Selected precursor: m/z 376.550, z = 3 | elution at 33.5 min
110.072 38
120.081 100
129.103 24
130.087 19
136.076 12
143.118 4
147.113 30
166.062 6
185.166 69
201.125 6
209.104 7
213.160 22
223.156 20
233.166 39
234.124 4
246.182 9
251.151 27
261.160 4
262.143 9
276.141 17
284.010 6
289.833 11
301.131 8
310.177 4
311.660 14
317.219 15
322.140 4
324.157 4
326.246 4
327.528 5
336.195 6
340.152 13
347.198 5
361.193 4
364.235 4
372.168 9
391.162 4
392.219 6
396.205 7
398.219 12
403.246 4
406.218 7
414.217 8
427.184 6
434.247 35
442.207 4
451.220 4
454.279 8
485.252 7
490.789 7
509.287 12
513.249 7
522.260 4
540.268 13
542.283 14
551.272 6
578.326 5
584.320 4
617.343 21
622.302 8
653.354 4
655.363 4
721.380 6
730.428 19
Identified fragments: 147.113 is y1 +K, 246.182 is y2 +V, 317.219 is y3 +A, 454.279 is y4 +H, 617.343 is y5 +Y, 730.428 is y6 +I, 434.247 is y7(2+) +H, 289.833 is y7(3+), 490.789 is y8(2+) +L, 327.528 is y8(3+), 261.160 is b2 +FL, 398.219 is b3 +H, 406.218 is b6(2+) +IYH, 129.103 is y1-H2O, 130.087 is y1-NH3, 233.166 is a2, 209.104 is HA internal, 223.156 is LH-CO internal, 251.151 is LH internal, 301.131 is YH internal, 364.235 is LHI internal, 372.168 is YHA internal, 414.217 is HIY internal, 485.252 is IYHA internal, 551.272 is HIYH internal, 110.072 is imm. H, 120.081 is imm. F, 136.076 is imm. Y
Possible identities:
#1 FLHIYHAVK (0.99)
Chemical formula: C56H82N14O11 | Intensity explained: 62% | From protein: Glutamate--cysteine ligase catalytic subunit (GCLC, P48506) | Position in protein: 30-38 | Protein's organism: Homo sapiens | Neutral mass: 1126.628 Da

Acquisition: Sampled organism(s): Homo sapiens. Note that fragmentation was by HCD.